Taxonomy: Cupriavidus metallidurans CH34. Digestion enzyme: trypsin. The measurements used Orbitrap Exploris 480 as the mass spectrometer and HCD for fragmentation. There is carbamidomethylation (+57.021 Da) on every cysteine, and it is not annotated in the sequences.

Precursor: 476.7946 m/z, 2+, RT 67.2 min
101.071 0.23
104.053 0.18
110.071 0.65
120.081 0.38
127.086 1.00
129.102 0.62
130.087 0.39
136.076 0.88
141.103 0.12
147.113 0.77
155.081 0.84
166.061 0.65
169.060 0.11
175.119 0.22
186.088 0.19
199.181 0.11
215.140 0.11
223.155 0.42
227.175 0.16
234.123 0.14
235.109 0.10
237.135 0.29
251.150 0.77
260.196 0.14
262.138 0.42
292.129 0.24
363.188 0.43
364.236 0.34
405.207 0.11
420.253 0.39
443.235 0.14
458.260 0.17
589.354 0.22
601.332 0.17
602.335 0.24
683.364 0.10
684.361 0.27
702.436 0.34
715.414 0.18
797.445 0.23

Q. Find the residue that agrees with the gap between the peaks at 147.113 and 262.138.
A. Subtraction gives 115.025, which matches the residue mass of aspartate (D) (115.027).

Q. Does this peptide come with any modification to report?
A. No, there is none to report.

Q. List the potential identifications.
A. {"IHLLLTDK": "99%"}

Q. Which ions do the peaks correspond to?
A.
| m/z | ion |
|---|---|
| 251.15 | b2 |
| 147.11 | y1 |
| 110.07 | imm. H |
| 129.10 | y1-H2O |
| 363.19 | y3 |
| 223.16 | a2 |
| 262.14 | y2 |
| 130.09 | y1-NH3 |
| 420.25 | y7^2 |
| 702.44 | y6 |
| 364.24 | b3 |
| 589.35 | y5 |
| 458.26 | y4-H2O |